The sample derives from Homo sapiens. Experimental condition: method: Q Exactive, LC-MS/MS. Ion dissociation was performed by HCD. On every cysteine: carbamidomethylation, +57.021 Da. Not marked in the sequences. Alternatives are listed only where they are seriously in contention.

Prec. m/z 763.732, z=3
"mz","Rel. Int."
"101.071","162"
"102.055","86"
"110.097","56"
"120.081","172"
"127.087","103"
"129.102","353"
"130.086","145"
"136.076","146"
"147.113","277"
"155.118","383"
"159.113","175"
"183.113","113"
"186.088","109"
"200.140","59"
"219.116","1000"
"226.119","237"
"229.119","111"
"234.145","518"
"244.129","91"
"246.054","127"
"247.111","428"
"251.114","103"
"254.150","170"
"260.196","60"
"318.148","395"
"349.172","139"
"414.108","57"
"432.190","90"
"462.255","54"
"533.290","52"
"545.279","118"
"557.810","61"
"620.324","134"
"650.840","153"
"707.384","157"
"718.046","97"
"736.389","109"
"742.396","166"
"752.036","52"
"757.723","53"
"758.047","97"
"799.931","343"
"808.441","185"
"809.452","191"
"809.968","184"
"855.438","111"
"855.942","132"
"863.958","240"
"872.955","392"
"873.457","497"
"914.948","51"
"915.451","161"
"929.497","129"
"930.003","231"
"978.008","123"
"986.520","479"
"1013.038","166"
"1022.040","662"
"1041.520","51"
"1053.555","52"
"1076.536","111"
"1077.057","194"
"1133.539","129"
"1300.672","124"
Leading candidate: M[Oxidation]VANIEEVLQRGEALSALDSK - 99%
PTMs: oxidation on M1
Intensity explained: 65%
Protein match: Vesicle-trafficking protein SEC22b (SEC22B, O75396)
Protein positions: 149-169
Protein's organism: Homo sapiens
Precursor neutral mass: 2288.174 Da
Fragment matches: Imm-Q (101.071), Imm-E (102.055), y1-H2O (129.102), y1-NH3 (130.086), y1 (147.113), b2-CH4SO (183.113), internal AN (186.088), a2 (219.116), internal EV (229.119), y2 (234.145), b2 (247.111), b3-CH4SO (254.150), b3 (318.148), y3 (349.172), b4 (432.190), y4 (462.255), y5 (533.290), b5 (545.279), y6 (620.324), p-CH4SO^3+ (742.396), p-H2O^3+ (757.723), p-NH3^3+ (758.047), y15^2+ (808.441), y16-H2O^2+ (863.958), y16^2+ (872.955), y16^2+ 13C (873.457), y17^2+ (929.497), y17^2+ 13C (930.003), y18-NH3^2+ (978.008), y18^2+ (986.520), y19-H2O^2+ (1013.038), y19^2+ (1022.040)